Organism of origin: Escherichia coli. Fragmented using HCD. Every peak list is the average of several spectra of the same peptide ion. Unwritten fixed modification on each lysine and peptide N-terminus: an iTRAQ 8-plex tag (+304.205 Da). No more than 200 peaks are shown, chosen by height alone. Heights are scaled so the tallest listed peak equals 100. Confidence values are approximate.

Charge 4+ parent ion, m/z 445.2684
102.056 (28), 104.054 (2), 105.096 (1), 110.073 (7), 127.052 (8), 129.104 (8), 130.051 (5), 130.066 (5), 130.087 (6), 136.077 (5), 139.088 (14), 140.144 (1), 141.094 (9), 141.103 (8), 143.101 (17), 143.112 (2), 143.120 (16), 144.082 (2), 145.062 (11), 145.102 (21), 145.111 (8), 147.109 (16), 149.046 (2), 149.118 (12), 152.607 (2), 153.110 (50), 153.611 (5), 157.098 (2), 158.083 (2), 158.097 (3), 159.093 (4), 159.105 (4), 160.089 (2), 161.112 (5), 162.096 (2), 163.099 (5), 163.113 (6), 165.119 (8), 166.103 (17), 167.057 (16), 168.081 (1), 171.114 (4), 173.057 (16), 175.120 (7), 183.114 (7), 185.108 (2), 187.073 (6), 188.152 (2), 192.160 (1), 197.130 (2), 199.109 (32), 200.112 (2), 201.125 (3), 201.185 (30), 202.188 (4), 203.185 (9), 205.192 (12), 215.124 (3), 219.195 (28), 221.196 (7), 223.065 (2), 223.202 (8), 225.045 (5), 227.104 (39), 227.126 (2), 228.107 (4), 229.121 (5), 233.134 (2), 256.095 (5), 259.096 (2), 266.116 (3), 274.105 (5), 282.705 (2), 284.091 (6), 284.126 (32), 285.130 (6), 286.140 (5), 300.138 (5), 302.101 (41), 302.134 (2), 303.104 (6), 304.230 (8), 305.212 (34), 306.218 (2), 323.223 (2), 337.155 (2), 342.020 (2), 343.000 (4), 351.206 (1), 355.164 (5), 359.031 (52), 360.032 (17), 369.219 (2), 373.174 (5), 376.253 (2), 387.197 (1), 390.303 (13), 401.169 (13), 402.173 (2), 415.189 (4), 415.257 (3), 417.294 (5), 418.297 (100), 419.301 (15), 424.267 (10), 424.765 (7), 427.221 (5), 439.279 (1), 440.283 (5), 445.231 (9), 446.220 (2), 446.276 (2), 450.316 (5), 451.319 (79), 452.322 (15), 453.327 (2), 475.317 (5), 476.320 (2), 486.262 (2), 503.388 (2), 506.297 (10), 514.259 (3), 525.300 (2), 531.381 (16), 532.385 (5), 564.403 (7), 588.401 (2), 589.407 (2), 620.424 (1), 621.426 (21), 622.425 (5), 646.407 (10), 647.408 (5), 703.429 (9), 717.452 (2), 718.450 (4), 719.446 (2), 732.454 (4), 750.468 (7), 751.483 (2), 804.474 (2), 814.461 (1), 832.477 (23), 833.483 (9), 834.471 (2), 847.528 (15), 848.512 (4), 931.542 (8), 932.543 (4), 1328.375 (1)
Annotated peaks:
451.32: y1
564.40: y2
282.71: y2^2+
621.43: y3
750.47: y4
847.53: y5
424.27: y5^2+
418.30: b1
531.38: b2
646.41: b3
703.43: b4
832.48: b5
931.54: b6
732.45: y4-18
415.26: y5-18^2+
814.46: b5-18
390.30: a1
503.39: a2
804.47: a5
266.12: internal PEG-18
284.09: internal N[Deamidated]GE-18
284.13: internal PEG
286.14: internal IN[Deamidated]G
302.10: internal N[Deamidated]GE
401.17: internal N[Deamidated]GEV
415.19: internal IN[Deamidated]GE
102.06: imm(E)
305.21: cleaved tag
285.13: internal PEG M+1
303.10: internal N[Deamidated]GE M+1
306.22: cleaved tag M+1
402.17: internal N[Deamidated]GEV M+1
419.30: b1 M+1
424.77: y5^2+ M+1
452.32: y1 M+1
453.33: y1 M+2
532.39: b2 M+1
622.43: y3 M+1
647.41: b3 M+1
751.48: y4 M+1
833.48: b5 M+1
932.54: b6 M+1
Peptide candidates: {"IIN[Deamidated]GEVPEGLK": "99%"}
Mods: deamidation on N3
Molecular formula: C66[13C]14H136N18[15N]2O24
Calculated mass: 1777.0447 Da
Protein: Chaperone protein ClpB (clpB, P63284)